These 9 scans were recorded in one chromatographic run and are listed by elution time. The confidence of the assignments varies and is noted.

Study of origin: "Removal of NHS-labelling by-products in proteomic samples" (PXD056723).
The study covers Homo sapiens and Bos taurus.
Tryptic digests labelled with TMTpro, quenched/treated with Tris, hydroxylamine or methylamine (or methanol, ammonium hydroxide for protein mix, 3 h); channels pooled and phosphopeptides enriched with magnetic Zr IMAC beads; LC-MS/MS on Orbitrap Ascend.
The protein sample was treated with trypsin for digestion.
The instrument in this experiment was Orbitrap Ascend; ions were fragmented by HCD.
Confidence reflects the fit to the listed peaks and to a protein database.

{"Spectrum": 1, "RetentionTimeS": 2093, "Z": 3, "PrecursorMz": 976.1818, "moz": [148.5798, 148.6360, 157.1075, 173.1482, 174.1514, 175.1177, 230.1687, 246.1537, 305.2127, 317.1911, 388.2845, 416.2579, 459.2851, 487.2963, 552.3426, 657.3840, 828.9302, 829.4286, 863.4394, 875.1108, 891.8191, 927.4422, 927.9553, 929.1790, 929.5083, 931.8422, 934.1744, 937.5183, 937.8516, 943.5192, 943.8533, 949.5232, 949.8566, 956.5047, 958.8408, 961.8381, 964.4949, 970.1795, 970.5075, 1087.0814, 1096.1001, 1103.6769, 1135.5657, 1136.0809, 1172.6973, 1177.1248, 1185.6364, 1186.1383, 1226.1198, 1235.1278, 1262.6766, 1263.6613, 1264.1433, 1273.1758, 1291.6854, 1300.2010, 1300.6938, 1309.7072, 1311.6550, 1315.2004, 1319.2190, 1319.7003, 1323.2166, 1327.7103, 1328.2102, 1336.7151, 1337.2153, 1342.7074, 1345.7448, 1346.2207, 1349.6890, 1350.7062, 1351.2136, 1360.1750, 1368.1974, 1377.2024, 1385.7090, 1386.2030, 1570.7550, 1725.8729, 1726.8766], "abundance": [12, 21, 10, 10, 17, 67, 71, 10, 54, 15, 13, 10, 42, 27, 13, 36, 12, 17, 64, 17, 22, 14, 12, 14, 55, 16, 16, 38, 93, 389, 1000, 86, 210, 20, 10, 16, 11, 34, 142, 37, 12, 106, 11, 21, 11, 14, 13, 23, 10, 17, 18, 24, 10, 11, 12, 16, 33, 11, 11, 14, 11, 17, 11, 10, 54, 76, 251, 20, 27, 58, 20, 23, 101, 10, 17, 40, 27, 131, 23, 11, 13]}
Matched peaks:
175.12  y1 +R
246.15  y2 +A
317.19  y3 +A
416.26  y4 +V
487.30  y5 +A
1103.68  y8 +PSK[TMTpro]
552.34  y8^2+
829.43  y13^2+
964.49  y16^2+ +NVG
1135.57  y20^2+
459.29  b2 +[TMTpro]-PG
657.38  b4 +PT
828.93  b15^2+
157.11  y1-H2O
1172.70  y9-H3PO4
1185.64  y22-H3PO4^2+
1226.12  y22-NH3^2+
1725.87  b16-H3PO4
863.44  b16-H3PO4^2+
1327.71  b23-H3PO4^2+
1368.20  b23-NH3^2+
943.52  prec-H3PO4^3+
970.18  prec-H2O^3+
970.51  prec-NH3^3+
305.21  tag ion
943.85  prec-H3PO4^3+ iso1
1186.14  y22-H3PO4^2+ iso1
1726.88  b16-H3PO4 iso1
Best match: [TMTpro]-PGPTPSGTNVGSSGRS[Phospho]PSK[TMTpro]AVAAR (prob. 0.90)
Precursor error: -2.8 ppm | From protein: Protein transport protein Sec61 subunit beta (SEC61B, P60468) | Position in protein: 2-25 | Residues whose order the peaks leave open: P1-G2, P3-T4, P5-T8, N9-G11, S12-R15, P17-K19

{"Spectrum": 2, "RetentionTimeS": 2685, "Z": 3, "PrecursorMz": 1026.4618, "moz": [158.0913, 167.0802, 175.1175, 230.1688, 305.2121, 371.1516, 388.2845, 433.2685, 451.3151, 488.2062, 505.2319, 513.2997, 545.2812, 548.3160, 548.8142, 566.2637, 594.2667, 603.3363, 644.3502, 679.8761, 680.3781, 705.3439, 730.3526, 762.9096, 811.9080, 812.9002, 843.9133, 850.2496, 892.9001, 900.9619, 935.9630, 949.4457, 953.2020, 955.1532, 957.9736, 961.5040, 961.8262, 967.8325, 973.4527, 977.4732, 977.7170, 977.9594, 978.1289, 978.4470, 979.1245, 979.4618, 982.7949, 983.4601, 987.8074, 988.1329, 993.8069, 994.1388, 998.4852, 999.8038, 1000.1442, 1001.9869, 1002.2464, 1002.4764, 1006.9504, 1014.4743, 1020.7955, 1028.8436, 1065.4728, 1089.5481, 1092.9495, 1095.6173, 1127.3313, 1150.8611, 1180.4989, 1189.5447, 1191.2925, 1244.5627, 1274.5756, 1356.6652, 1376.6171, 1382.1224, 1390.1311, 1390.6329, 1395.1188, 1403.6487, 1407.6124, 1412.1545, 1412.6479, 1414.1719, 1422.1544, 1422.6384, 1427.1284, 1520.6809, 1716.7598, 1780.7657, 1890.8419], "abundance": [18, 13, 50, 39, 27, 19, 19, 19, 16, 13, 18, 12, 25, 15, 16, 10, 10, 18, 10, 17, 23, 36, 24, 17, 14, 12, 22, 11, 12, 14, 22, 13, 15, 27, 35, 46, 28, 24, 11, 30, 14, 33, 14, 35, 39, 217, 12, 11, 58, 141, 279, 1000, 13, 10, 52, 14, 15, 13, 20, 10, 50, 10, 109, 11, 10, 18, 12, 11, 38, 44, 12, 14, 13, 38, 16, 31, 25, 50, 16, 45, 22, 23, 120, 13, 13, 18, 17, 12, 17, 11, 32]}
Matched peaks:
175.12  y1 +R
505.23  y5
705.34  y7 +TV
978.45  y10 +SGE
1065.47  y11 +S
1180.50  y12 +D
1407.61  y14 +NI
1890.84  y19
433.27  b1 +[TMTpro]-Q
594.27  b7^2+
892.90  b13^2+
949.45  b14^2+ +I
1006.95  b15^2+ +D
158.09  y1-NH3
488.21  y5-NH3
603.34  b3-H3PO4
1089.55  b7-H3PO4
545.28  b7-H3PO4^2+
730.35  b11-H3PO4^2+
843.91  b13-H3PO4^2+
957.97  b15-H3PO4^2+
993.81  prec-H3PO4^3+
1020.80  prec-NH3^3+
371.15  int. EPSG
305.21  tag ion
Best match: [TMTpro]-QTS[Phospho]NRSEPSGEINIDSSGETVGSGER (prob. 0.45); alternatively [TMTpro]-QTSNRS[Phospho]EPSGEINIDSSGETVGSGER (prob. 0.20); alternatively [TMTpro]-QT[Phospho]SNRSEPSGEINIDSSGETVGSGER (prob. 0.20)
From protein: Condensin-2 complex subunit D3 (NCAPD3, P42695) | Position in protein: 515-540

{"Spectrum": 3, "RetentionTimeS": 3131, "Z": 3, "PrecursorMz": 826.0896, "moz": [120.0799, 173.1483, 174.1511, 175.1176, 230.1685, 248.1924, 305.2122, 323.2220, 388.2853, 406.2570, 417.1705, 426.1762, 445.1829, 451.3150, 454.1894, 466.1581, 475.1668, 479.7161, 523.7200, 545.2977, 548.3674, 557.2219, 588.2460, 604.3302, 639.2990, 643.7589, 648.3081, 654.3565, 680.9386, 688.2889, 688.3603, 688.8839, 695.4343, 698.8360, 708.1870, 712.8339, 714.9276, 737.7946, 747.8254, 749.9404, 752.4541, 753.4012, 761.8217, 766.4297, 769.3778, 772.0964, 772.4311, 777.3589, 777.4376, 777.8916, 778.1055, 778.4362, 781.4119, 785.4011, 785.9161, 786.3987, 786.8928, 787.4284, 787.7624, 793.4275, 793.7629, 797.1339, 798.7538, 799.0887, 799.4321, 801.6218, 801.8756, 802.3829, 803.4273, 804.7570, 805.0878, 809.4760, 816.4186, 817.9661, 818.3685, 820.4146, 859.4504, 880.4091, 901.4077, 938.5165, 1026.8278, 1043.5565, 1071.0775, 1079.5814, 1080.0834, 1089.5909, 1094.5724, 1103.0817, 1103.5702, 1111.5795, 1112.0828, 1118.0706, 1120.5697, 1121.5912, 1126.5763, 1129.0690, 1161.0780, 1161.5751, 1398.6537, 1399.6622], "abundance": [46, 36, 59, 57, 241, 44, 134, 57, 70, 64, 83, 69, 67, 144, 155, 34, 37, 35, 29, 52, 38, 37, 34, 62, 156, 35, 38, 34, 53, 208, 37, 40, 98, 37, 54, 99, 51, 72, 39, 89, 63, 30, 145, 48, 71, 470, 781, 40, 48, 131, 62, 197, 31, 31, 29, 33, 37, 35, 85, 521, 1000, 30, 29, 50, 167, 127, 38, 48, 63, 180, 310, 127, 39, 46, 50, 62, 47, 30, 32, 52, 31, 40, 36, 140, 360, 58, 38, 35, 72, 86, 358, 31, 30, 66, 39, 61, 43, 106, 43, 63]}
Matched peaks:
451.32  y1 +K[TMTpro]
695.43  y3 +PF
752.45  y4 +G
809.48  y5 +G
938.52  y6 +E
749.94  y9^2+ +AGK[TMTpro]
406.26  b1 +[TMTpro]-T
880.41  b7-H3PO4
785.40  b11-H3PO4^2+
793.43  prec-H3PO4^3+
804.76  prec-CH4SO^3+
820.41  prec-NH3^3+
120.08  immonium F
305.21  tag ion
793.76  prec-H3PO4^3+ iso1
805.09  prec-CH4SO^3+ iso1
Best match: [TMTpro]-TGM[Oxidation]GS[Phospho]GSAGK[TMTpro]EGGPFK[TMTpro] (prob. 0.60); alternatively [TMTpro]-TGM[Oxidation]GSGS[Phospho]AGK[TMTpro]EGGPFK[TMTpro] (prob. 0.30)

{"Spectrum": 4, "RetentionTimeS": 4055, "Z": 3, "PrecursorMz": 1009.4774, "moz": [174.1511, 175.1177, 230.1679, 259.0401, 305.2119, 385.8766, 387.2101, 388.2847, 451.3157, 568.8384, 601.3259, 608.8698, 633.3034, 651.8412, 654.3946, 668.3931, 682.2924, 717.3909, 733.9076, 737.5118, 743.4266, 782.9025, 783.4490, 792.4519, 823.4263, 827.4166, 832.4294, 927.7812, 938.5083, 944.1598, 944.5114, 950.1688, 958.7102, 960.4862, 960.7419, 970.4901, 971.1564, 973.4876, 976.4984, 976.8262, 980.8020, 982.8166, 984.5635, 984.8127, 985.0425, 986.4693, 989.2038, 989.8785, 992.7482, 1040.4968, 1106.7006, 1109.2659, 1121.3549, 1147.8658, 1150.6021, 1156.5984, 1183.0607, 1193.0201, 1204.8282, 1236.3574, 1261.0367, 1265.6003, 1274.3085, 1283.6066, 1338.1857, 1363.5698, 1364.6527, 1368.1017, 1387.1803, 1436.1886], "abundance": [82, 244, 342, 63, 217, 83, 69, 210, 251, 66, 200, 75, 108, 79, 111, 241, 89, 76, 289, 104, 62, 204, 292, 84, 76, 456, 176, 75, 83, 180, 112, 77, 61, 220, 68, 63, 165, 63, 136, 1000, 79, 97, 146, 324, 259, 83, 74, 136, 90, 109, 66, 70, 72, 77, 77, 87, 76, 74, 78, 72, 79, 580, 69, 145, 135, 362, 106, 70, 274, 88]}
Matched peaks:
175.12  y1 +R
601.33  y5
827.42  y7 +PE
1363.57  y12
682.29  y12^2+
737.51  b1 +[TMTpro]-K[TMTpro]
717.39  b7^2+
782.90  b8^2+ +M
832.43  b9^2+ +V
1040.50  y10-H3PO4
1265.60  y12-H3PO4
633.30  y12-H3PO4^2+
1364.65  y13-H3PO4
651.84  b6-H2O^2+
668.39  b7-H3PO4^2+
733.91  b8-H3PO4^2+
783.45  b9-H3PO4^2+
823.43  b9-H2O^2+
976.83  prec-H3PO4^3+
305.21  tag ion
Best match: [TMTpro]-K[TMTpro]NSSQS[Phospho]LMVPQSGS[Phospho]PEPESIR (prob. 0.25); alternatively [TMTpro]-K[TMTpro]NSS[Phospho]QSLMVPQSGS[Phospho]PEPESIR (prob. 0.25); alternatively [TMTpro]-K[TMTpro]NS[Phospho]SQSLMVPQSGS[Phospho]PEPESIR (prob. 0.25); alternatively [TMTpro]-K[TMTpro]NSSQS[Phospho]LMVPQS[Phospho]GSPEPESIR (prob. 0.05); alternatively anything else (prob. 0.20)

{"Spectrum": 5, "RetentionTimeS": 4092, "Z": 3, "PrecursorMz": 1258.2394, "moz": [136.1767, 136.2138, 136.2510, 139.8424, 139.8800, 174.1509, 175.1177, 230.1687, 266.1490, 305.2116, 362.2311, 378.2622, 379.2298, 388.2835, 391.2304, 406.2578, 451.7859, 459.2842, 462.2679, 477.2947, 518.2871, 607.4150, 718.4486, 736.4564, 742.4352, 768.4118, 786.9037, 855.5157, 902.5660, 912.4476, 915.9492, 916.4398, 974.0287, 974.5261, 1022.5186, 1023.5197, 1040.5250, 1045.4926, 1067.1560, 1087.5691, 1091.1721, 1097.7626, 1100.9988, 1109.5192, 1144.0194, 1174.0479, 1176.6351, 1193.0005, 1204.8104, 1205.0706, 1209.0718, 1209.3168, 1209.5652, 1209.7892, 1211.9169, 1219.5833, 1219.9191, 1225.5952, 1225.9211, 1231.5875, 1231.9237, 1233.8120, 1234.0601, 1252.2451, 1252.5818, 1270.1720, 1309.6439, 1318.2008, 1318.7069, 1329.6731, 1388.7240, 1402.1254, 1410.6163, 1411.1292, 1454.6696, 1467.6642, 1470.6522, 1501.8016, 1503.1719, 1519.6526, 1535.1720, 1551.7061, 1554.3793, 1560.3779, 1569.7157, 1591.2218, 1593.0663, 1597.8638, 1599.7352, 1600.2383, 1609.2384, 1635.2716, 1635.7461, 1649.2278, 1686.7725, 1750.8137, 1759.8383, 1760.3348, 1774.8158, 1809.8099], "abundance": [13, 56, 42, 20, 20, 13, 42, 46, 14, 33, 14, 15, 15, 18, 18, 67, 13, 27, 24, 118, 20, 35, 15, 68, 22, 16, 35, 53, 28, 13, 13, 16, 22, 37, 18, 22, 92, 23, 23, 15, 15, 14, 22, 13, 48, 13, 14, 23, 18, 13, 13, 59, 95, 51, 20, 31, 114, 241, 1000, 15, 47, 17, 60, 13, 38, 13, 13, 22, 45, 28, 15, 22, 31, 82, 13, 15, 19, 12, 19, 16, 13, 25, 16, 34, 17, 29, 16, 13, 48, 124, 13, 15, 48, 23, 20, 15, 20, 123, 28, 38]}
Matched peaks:
175.12  y1 +R
607.42  y2 +K[TMTpro]
736.46  y3 +E
1329.67  y8
786.90  y10^2+ +SR
915.95  y12^2+ +EE
1193.00  y16^2+
406.26  b1 +[TMTpro]-T
477.29  b2 +A
742.44  b5 +PPA
855.52  b6 +L
1388.72  b11
718.45  y3-H2O
1101.00  y15-NH3^2+
1144.02  y16-H3PO4^2+
1410.62  y21-H3PO4^2+
1599.74  y25-H3PO4^2+
459.28  b2-H2O
1750.81  b26-H3PO4^2+
378.26  a1
1225.60  prec-H3PO4^3+
1252.25  prec-H2O^3+
1252.58  prec-NH3^3+
266.15  int. APP
379.23  int. PPAL
305.21  tag ion
1225.92  prec-H3PO4^3+ iso1
1411.13  y21-H3PO4^2+ iso1
1600.24  y25-H3PO4^2+ iso1
Best match: [TMTpro]-TAPPALPTGYDS[Phospho]EEEEESRPMSYDEK[TMTpro]R (prob. 0.95)
Precursor error: -13.5 ppm | From protein: Bromodomain-containing protein 2 (BRD2, P25440) | Position in protein: 622-648 | Residues whose order the peaks leave open: P3-A5, P7-D11, S12-E15, S18-R19, P20-D24

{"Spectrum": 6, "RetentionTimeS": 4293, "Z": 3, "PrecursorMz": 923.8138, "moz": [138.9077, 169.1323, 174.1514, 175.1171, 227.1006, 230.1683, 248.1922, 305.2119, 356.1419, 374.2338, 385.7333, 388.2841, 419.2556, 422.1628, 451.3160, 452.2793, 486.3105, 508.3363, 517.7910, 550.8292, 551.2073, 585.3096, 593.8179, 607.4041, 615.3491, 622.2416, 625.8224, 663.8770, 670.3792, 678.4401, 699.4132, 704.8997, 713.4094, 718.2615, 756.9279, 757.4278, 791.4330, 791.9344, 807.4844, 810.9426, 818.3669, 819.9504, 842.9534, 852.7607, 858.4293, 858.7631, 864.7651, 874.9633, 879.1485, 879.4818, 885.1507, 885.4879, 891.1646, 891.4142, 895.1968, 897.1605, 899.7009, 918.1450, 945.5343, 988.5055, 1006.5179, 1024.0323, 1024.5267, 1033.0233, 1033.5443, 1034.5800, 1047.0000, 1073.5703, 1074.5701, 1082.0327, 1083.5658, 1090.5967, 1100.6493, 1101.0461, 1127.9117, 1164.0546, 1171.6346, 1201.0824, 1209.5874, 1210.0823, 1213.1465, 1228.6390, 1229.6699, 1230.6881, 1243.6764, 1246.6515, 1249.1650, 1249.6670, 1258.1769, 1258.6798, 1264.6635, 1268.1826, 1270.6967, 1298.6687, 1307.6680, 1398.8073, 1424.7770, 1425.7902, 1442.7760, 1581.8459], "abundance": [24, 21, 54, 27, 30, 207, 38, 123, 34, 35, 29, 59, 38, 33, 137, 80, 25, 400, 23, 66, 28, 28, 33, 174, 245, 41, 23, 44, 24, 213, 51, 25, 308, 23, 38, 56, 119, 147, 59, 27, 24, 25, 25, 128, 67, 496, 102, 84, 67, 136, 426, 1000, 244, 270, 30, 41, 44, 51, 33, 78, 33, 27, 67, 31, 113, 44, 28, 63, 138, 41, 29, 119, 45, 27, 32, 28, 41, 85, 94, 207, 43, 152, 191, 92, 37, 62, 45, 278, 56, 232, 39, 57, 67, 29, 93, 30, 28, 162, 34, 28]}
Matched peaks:
451.32  y1 +K[TMTpro]
508.34  y2 +G
607.40  y3 +V
678.44  y4 +A
807.48  y5 +E
1090.60  y8 +GPE
452.28  b1 +[TMTpro]-F
486.31  b3^2+ +SK[TMTpro]
1100.65  b4 +E
550.83  b4^2+
615.35  b5^2+ +E
663.88  b6^2+ +P
713.41  b7^2+ +V
756.93  b8^2+ +S
1073.57  y8-NH3
1246.65  y10-H3PO4
1442.78  y12-H3PO4
704.90  b7-NH3^2+
791.43  b9-H3PO4^2+
819.95  b10-H3PO4^2+
1033.02  b14-H3PO4^2+
891.16  prec-H3PO4^3+
918.15  prec-NH3^3+
356.14  int. EEP
305.21  tag ion
757.43  b8^2+ iso1
791.93  b9-H3PO4^2+ iso1
Best match: [TMTpro]-FSK[TMTpro]EEPVSS[Phospho]GPEEAVGK[TMTpro] (prob. 0.90); alternatively [TMTpro]-FSK[TMTpro]EEPVS[Phospho]SGPEEAVGK[TMTpro] (prob. 0.05)
Precursor error: -9.4 ppm | From protein: Nucleolar protein 56 (NOP56, O00567) | Position in protein: 562-578 | Residues whose order the peaks leave open: S2-K3, G10-E12

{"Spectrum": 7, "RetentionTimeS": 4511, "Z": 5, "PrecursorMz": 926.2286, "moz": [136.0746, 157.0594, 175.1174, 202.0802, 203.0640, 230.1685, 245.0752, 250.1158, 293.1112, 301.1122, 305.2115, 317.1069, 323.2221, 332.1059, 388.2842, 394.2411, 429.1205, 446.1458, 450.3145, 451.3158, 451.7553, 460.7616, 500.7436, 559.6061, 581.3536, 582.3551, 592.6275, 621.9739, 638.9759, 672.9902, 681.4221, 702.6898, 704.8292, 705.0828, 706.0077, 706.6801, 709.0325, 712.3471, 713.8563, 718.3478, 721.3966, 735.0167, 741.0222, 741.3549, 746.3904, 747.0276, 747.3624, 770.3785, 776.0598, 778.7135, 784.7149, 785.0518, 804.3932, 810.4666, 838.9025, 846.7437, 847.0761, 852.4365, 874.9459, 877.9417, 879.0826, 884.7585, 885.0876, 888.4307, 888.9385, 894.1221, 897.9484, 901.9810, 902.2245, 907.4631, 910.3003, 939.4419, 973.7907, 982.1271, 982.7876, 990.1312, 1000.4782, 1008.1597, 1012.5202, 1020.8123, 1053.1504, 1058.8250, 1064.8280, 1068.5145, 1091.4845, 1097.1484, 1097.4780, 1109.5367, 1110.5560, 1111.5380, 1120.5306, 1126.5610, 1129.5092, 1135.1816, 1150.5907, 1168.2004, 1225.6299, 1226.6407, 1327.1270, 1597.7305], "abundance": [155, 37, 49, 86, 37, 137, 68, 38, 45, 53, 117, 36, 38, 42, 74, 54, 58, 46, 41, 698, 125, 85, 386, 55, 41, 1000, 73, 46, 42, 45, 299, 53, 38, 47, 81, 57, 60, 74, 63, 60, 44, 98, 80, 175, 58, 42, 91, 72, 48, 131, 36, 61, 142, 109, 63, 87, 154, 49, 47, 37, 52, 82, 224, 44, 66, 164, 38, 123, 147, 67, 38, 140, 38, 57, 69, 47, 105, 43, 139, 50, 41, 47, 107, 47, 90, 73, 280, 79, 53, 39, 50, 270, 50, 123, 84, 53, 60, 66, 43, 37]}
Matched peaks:
451.32  y1 +K[TMTpro]
582.36  y2 +M
681.42  y3 +V
810.47  y4 +E
1012.52  y6 +SD
1126.56  y7 +N
1225.63  y8 +V
1000.48  b5
500.74  b5^2+
770.38  b11^2+
838.90  b12^2+ +H
559.61  b12^3+
888.43  b13^2+ +V
592.63  b13^3+
747.03  b18^3+
784.71  b19^3+ +L
846.74  b21^3+ +GE
884.76  b22^3+ +N
982.13  b24^3+ +YE
1097.15  b27^3+ +DDD
1109.54  y7-NH3
1129.51  y17-H2O^2+
394.24  b4-H3PO4^2+
451.76  b5-H3PO4^2+
721.40  b11-H3PO4^2+
202.08  int. NS
203.06  int. SD
245.08  int. ED
293.11  int. YE
301.11  int. GEN
317.11  int. NSD
332.11  int. SDE
446.15  int. NSDE
136.07  immonium Y
305.21  tag ion
747.36  b18^3+ iso1
785.05  b19^3+ iso1
847.08  b21^3+ iso1
885.09  b22^3+ iso1
888.94  b13^2+ iso1
1226.64  y8 iso1
Best match: [TMTpro]-RRTS[Phospho]DPSAAVNHVSSTTSLGENYEDDDLVNSDEVMK[TMTpro] (prob. 0.70); alternatively [TMTpro]-RRT[Phospho]SDPSAAVNHVSSTTSLGENYEDDDLVNSDEVMK[TMTpro] (prob. 0.30)
From protein: Atlastin-2 (ATL2, Q8NHH9) | Position in protein: 21-56

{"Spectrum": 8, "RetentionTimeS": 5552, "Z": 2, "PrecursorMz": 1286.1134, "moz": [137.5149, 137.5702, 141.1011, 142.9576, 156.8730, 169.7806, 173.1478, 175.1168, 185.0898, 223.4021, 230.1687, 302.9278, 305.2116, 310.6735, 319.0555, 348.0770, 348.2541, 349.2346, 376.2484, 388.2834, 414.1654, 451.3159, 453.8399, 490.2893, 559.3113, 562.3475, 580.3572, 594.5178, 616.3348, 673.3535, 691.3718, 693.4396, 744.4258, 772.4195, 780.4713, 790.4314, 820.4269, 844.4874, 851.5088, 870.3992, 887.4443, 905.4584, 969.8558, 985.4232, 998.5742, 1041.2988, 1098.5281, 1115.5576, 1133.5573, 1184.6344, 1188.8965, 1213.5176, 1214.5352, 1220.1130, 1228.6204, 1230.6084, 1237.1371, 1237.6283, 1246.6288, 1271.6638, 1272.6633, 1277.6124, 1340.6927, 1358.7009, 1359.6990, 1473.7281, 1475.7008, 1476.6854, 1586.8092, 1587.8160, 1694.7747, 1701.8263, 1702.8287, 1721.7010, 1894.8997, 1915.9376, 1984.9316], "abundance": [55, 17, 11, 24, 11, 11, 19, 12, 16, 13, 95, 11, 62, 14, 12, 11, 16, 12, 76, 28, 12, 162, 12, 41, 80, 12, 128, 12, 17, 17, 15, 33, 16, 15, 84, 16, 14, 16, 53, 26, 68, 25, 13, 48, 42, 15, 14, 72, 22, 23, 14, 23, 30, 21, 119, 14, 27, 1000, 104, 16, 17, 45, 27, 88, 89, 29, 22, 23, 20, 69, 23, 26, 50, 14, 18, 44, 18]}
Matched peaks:
451.32  y1 +K[TMTpro]
580.36  y2 +E
693.44  y3 +I
780.47  y4 +S
851.51  y5 +A
998.57  y6 +F
1184.63  y8 +GE
1271.66  y9 +S
1358.70  y10 +S
1473.73  y11 +D
1586.81  y12 +L
1701.83  y13 +D
376.25  b1 +[TMTpro]-A
490.29  b2 +N
870.40  b6
985.42  b7 +D
562.35  y2-H2O
1340.69  y10-H2O
559.31  b3-H3PO4
616.33  b4-H3PO4
673.35  b5-H3PO4
772.42  b6-H3PO4
887.44  b7-H3PO4
1115.56  b9-H3PO4
348.25  a1
1237.14  prec-H3PO4^2+
1277.61  prec-NH3^2+
305.21  tag ion
1272.66  y9 iso1
1359.70  y10 iso1
1702.83  y13 iso1
Best match: [TMTpro]-ANS[Phospho]GGVDLDSSGEFASIEK[TMTpro] (prob. 0.99)
Precursor error: -10.7 ppm | From protein: Ras-responsive element-binding protein 1 (RREB1, Q92766) | Position in protein: 1165-1183 | Residues whose order the peaks leave open: S3-V6, G12-E13

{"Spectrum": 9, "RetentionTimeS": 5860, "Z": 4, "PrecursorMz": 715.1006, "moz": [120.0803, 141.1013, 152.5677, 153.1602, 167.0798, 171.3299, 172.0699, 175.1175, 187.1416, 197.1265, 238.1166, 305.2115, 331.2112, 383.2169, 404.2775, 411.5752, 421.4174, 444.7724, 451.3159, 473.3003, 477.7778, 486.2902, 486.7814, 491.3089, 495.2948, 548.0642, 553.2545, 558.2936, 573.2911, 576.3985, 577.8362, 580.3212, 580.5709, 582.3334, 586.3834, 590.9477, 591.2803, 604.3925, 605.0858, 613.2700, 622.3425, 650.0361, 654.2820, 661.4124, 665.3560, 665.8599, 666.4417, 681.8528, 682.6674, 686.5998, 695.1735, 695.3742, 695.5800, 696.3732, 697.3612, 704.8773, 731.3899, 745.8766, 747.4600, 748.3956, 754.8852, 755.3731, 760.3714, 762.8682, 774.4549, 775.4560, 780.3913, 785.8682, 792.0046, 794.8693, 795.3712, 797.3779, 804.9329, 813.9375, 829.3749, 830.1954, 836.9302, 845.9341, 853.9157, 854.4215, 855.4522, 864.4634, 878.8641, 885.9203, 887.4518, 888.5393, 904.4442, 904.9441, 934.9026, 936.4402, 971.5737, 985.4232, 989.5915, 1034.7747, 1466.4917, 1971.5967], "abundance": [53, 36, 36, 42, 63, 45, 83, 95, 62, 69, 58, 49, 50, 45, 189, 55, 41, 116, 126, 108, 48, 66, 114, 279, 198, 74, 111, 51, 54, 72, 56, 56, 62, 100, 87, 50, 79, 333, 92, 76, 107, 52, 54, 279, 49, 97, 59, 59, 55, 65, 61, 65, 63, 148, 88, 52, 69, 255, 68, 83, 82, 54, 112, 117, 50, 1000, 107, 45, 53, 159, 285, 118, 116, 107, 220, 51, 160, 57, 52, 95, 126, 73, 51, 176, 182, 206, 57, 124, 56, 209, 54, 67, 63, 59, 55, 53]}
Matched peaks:
175.12  y1 +R
760.37  y6
654.28  y10^2+
794.87  y13^2+ +PAI
934.90  y15^2+ +LS[Phospho]
985.42  y16^2+ +T
404.28  b1 +[TMTpro]-V
491.31  b2 +S
604.39  b3 +I
661.41  b4 +G
775.46  b5 +N
888.54  b6 +I
989.59  b7 +T
696.37  y6-CH4SO
697.36  y12-H3PO4^2+
745.88  y13-H3PO4^2+
762.87  y13-CH4SO^2+
785.87  y13-H2O^2+
829.37  y14-H3PO4^2+
885.92  y15-H3PO4^2+
936.44  y16-H3PO4^2+
473.30  b2-H2O
586.38  b3-H2O
971.57  b7-H2O
576.40  a3
747.46  a5
172.07  int. GN
197.13  int. PV
305.21  tag ion
795.37  y13^2+ iso1
Best match: [TMTpro]-VSIGNITLS[Phospho]PAISRHS[Phospho]PVQM[Oxidation]NR (prob. 0.85); alternatively [TMTpro]-VSIGNITLS[Phospho]PAIS[Phospho]RHSPVQM[Oxidation]NR (prob. 0.15)
Precursor error: -10.8 ppm | From protein: F-BAR domain only protein 2 (FCHO2, Q0JRZ9) | Position in protein: 379-400 | Residues whose order the peaks leave open: L8-S9, P10-I12, S13-S16, P17-N21